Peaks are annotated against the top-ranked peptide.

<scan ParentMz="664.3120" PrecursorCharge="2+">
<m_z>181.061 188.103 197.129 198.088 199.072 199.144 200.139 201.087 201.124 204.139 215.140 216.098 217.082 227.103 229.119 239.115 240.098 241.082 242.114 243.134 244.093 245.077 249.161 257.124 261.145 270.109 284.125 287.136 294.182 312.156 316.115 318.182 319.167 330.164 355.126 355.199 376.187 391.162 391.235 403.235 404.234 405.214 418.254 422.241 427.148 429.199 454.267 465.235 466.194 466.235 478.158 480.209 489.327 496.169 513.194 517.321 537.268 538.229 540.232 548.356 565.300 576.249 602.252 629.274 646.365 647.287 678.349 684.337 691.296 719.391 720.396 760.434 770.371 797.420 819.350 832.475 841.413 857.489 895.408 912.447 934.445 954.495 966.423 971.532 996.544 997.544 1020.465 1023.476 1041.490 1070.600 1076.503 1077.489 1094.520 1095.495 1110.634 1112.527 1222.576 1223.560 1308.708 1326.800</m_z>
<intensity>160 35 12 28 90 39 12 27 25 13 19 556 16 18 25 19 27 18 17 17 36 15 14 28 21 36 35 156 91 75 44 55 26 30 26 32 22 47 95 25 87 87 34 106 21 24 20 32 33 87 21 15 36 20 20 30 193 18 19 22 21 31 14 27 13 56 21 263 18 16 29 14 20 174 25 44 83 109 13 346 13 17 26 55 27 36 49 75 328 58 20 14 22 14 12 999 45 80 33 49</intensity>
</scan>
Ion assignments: y2 294.182, y3 422.241, y4 537.268, y5 684.337, y6 797.420, y7 912.447, y8 1041.490, y9 1112.527, b2 216.098, b3 287.136, y3-NH3 405.214, y8-H2O 1023.476, y9-H2O 1094.520, y9-NH3 1095.495, y10-H2O 1222.576, y10-NH3 1223.560, b2-H2O 198.088, b2-NH3 199.072, b3-NH3 270.109, b5-H2O 513.194, a2 188.103, internal AE 201.087, internal DL-CO 201.124, internal ED-CO 217.082, internal DL 229.119, internal DQ 244.093, internal ED 245.077, internal AED 316.115, internal DLF 376.187, internal FDQ 391.162, internal AEDL 429.199, internal FDQF 538.229
Candidate: SQAEDLFDQFK
Estimated confidence: confident
Monoisotopic mass: 1326.6092 Da
Intensity explained: 64%
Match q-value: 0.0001
Protein: ADP-ribosylation factor GTPase-activating protein GLO3 (GLO3, P38682)
Location: 256-266
Species: Saccharomyces cerevisiae
Observed mass: 1326.609 Da
Residues the ladder does not order: S1-Q2, F10-K11

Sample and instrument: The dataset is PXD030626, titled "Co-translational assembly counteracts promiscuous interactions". Organism: Saccharomyces cerevisiae. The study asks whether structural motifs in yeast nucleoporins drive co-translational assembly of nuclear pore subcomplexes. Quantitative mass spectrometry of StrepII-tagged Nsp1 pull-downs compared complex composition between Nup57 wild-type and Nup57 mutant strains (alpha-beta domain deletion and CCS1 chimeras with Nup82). Conditions of this sample: material: affinity pull-down eluate. The proteins underwent trypsin digestion. Acquisition instrument: Orbitrap Fusion Lumos. Charge deconvolution was applied to those fragments whose charge was readable.